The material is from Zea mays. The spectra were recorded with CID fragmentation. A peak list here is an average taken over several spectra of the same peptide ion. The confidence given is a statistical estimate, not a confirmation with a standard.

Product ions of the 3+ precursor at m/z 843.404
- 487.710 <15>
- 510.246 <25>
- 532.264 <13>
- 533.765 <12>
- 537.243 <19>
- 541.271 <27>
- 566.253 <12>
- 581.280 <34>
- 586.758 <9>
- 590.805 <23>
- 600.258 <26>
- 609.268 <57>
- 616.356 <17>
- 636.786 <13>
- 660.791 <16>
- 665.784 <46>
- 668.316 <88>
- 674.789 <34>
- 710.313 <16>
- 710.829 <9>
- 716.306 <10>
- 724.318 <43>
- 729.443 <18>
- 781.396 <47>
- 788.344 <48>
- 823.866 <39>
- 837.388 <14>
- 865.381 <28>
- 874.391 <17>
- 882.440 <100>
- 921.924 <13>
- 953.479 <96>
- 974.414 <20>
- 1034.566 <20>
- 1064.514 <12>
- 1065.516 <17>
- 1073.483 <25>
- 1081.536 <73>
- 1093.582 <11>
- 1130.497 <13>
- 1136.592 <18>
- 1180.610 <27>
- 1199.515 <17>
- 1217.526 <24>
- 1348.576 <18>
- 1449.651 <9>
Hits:
1. YTNHTLDEVGSMVQATISAFDTK - 0.99
PTMs: none
Bond coverage: 12 of 22
Order not shown by the fragments: Y1-E8, F20-K23
Assigned peaks:
- 487.710 <15> b8++
- 510.246 <25> y4
- 532.264 <13> y10-H2O++
- 533.765 <12> ?
- 537.243 <19> b9++
- 541.271 <27> y10++
- 566.253 <12> ?
- 581.280 <34> y5
- 586.758 <9> ?
- 590.805 <23> y11++
- 600.258 <26> b11-H2O++
- 609.268 <57> b11++
- 616.356 <17> ?
- 636.786 <13> ?
- 660.791 <16> ?
- 665.784 <46> b12-H2O++
- 668.316 <88> y6
- 674.789 <34> b12++
- 710.313 <16> ?
- 710.829 <9> ?
- 716.306 <10> ?
- 724.318 <43> b13++
- 729.443 <18> ?
- 781.396 <47> y7
- 788.344 <48> b14++
- 823.866 <39> b15++
- 837.388 <14> prec-H2O+++
- 865.381 <28> b16-H2O++
- 874.391 <17> b16++
- 882.440 <100> y8
- 921.924 <13> b17-H2O++
- 953.479 <96> y9
- 974.414 <20> b8
- 1034.566 <20> ?
- 1064.514 <12> y10-NH3
- 1065.516 <17> ?
- 1073.483 <25> b9
- 1081.536 <73> y10
- 1093.582 <11> ?
- 1130.497 <13> b10
- 1136.592 <18> ?
- 1180.610 <27> y11
- 1199.515 <17> b11-H2O
- 1217.526 <24> b11
- 1348.576 <18> b12
- 1449.651 <9> ?